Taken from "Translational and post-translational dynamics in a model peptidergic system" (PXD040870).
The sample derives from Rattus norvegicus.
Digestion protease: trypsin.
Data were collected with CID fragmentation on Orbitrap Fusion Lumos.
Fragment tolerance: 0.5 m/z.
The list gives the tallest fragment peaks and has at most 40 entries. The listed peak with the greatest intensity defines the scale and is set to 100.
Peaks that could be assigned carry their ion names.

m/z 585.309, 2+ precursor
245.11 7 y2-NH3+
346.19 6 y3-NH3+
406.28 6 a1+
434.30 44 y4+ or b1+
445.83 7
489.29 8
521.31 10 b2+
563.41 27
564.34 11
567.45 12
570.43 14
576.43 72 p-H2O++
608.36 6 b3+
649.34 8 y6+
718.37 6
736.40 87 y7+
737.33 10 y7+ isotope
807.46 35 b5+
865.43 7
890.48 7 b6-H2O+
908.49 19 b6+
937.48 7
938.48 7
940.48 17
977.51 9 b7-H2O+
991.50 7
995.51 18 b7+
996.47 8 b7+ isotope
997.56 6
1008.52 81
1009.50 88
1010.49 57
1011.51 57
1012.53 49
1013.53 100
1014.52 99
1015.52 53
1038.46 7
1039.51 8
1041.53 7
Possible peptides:
  [TMTpro]-ESSQATSR (0.99)
Mods: a TMTpro tag on the N-terminus
Molecular formula: C40[13C]7H81N13[15N]2O19
Theoretical neutral mass: 1168.6009 Da
Intensity explained: 32%
Cleavages seen: 6 of 7
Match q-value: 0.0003
Species: Rattus norvegicus
Stretches of unproven order: Q4-A5